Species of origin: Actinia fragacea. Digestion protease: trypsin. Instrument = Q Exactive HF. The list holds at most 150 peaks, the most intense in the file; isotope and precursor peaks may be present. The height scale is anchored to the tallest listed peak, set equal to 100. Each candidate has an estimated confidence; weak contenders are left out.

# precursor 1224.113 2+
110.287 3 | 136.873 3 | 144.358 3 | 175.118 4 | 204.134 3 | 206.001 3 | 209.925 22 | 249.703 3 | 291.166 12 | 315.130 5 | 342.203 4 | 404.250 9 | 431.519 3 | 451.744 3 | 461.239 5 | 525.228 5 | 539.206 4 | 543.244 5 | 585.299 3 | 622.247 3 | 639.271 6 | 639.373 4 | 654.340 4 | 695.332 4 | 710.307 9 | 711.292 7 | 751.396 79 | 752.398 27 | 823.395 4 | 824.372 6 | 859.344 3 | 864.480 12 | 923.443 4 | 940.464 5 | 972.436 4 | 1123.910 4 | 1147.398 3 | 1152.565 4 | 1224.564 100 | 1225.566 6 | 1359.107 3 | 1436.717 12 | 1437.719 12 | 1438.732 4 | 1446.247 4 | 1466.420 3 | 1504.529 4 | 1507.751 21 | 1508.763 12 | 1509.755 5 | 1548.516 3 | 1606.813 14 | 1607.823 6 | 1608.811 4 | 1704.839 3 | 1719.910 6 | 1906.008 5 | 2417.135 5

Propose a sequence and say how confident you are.
EVANEGGALVAGNIC(cam)QIPSYLSGK (99%)

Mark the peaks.
204.134 (y2+) | 291.166 (y3+) | 404.250 (y4+) | 654.340 (y6+) | 751.396 (y7+) | 864.480 (y8+) | 1152.565 (y10+) | 1436.717 (y13+) | 1507.751 (y14+) | 1606.813 (y15+) | 1719.910 (y16+) | 543.244 (b5+) | 940.464 (b10+) | 525.228 (b5-H2O+) | 639.271 (b7-H2O+) | 710.307 (b8-H2O+) | 711.292 (b8-NH3+) | 823.395 (b9-H2O+) | 824.372 (b9-NH3+) | 923.443 (b10-NH3+) | 315.130 (internal ANE) | 461.239 (internal IPSY) | 752.398 (y7+ isotope) | 1437.719 (y13+ isotope) | 1438.732 (y13+ 2nd isotope) | 1508.763 (y14+ isotope) | 1509.755 (y14+ 2nd isotope) | 1607.823 (y15+ isotope)

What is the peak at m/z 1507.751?
Peak m/z 1507.751 -> y14+: the last 14 residues (AGNICQIPSYLSGK), charge 1+.

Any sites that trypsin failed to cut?
Zero.

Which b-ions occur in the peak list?
b5 and b10.

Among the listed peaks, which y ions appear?
y2, y3, y4, y6, y7, y8, y10, y13, y14, y15 and y16.